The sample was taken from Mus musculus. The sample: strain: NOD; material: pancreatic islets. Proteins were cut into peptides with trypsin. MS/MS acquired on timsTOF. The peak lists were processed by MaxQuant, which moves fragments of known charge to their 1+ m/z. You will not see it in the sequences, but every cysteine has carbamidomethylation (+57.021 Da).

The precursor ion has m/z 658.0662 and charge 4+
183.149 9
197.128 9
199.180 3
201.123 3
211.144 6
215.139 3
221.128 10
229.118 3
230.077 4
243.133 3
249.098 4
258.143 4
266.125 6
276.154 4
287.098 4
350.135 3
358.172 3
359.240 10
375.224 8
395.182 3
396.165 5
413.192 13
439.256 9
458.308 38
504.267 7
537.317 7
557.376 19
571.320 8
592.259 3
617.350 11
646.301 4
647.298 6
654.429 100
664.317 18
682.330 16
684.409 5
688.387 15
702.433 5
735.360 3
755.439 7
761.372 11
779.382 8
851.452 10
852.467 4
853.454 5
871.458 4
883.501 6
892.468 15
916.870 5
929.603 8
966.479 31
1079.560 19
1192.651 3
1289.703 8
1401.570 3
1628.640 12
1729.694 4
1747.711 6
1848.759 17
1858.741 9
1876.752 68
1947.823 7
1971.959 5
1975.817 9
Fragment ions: 654.429: y6, 1876.752: b17, 458.308: y4, 557.376: y5, 1848.759: a17, 359.240: y3, 221.128: a2, 197.128: VP internal, 1858.741: b17-H2O, 1975.817: b18, 1947.823: a18, 1747.711: b16, 1729.694: b16-H2O, 229.118: EV internal, 243.133: EL internal, 201.123: LS internal, 350.135: SDF internal, 1401.570: b12, 215.139: EL-CO internal, 358.172: b6++
Leading candidate: TFSHELSDFGLESTTGEVPVVAIR + a calcium ion in place of two protons (+37.947 Da) (site open)
Conf.: low